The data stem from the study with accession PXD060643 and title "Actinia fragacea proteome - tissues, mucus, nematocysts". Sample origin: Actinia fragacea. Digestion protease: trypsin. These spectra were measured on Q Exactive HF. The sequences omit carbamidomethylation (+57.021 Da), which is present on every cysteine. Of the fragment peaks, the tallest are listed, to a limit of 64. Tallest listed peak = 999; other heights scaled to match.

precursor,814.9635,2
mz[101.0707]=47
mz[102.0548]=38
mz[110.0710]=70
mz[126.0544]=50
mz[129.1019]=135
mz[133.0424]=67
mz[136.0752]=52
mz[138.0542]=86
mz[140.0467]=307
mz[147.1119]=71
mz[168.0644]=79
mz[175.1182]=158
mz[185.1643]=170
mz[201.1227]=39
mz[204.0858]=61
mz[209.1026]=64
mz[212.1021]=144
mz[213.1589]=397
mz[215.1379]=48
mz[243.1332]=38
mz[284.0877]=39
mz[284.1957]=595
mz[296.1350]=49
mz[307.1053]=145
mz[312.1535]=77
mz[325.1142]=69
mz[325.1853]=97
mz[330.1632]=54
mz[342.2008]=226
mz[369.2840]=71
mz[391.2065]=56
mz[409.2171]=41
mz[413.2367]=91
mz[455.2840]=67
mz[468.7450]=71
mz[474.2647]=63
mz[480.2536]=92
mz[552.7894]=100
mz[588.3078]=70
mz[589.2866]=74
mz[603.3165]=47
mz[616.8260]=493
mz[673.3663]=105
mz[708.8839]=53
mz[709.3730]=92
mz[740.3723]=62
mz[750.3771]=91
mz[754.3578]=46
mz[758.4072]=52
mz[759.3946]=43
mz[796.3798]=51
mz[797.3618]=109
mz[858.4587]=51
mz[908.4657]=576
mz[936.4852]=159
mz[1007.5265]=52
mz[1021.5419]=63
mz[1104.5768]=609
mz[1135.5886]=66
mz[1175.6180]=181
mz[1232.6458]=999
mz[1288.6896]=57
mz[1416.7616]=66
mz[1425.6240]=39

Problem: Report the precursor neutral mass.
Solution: A neutral mass of 1627.912 Da follows from (m/z − 1.00728) × 2.

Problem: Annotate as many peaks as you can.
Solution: {"175.1182": "y1", "603.3165": "y5", "740.3723": "y6", "908.4657": "y8", "1021.5419": "y9", "1135.5886": "y10", "1232.6458": "y11", "616.8260": "y11²⁺", "673.3663": "y12²⁺", "1416.7616": "y13", "708.8839": "y13²⁺", "213.1589": "b2", "284.1957": "b3", "185.1643": "a2", "209.1026": "int AH", "212.1021": "int PN", "325.1853": "int LPN", "101.0707": "Q immonium", "110.0710": "H immonium"}

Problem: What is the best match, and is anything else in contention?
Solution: LVALPNLPAHQQTAR
Chance of being right: 99%
Runners-up: none close

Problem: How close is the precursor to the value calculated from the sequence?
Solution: Compared with the calculated m/z (814.9652), the error amounts to -2.1 ppm.

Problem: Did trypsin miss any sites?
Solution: Missed cleavages: none.